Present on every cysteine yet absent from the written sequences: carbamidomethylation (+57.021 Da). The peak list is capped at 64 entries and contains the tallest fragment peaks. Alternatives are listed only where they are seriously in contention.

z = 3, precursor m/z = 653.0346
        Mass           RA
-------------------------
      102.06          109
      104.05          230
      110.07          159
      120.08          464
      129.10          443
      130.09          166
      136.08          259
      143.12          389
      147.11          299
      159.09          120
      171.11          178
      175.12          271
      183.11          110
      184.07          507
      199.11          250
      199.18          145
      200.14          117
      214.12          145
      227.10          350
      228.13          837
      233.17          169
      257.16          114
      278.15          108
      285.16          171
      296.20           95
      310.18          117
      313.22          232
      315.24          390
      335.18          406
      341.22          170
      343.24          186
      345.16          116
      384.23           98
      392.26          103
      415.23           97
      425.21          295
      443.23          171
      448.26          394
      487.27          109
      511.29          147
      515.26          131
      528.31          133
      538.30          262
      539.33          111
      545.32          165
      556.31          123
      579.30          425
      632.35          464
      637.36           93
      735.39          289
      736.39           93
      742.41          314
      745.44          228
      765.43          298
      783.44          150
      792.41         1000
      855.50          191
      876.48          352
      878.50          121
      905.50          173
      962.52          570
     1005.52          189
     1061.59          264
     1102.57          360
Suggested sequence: GGLIGGTGGLIVGLGGVMLGMK (almost certain, 99%)
Modifications: none; Monoisotopic mass: 1956.0900 Da; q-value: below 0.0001; Residues whose order the peaks leave open: G1-L3, G5-T7, G8-L10, G16-V17
Interpreted peaks:
m/z 147.11: y1
m/z 278.15: y2
m/z 335.18: y3
m/z 448.26: y4
m/z 579.30: y5
m/z 735.39: y7
m/z 792.41: y8
m/z 905.50: y9
m/z 962.52: y10
m/z 1061.59: y11
m/z 228.13: b3
m/z 341.22: b4
m/z 556.31: b7
m/z 783.44: b10
m/z 129.10: y1-H2O
m/z 130.09: y1-NH3
m/z 538.30: b7-H2O
m/z 765.43: b10-H2O
m/z 200.14: a3
m/z 313.22: a4
m/z 528.31: a7
m/z 143.12: int GL-CO
m/z 171.11: int GL
m/z 214.12: int GGV
m/z 285.16: int GLGG
m/z 345.16: int GGVM
m/z 104.05: immonium M

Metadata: Species of origin: Neurospora crassa. Conditions of this sample: strain: FGSC 2489; genotype: wild type; medium: Vogel's salts, pre-grown on 2% sucrose; treatment: D-xylose; dose: 2 mM; time: 2 minute. The digest was prepared with trypsin. Mass spectrometer used: Q Exactive.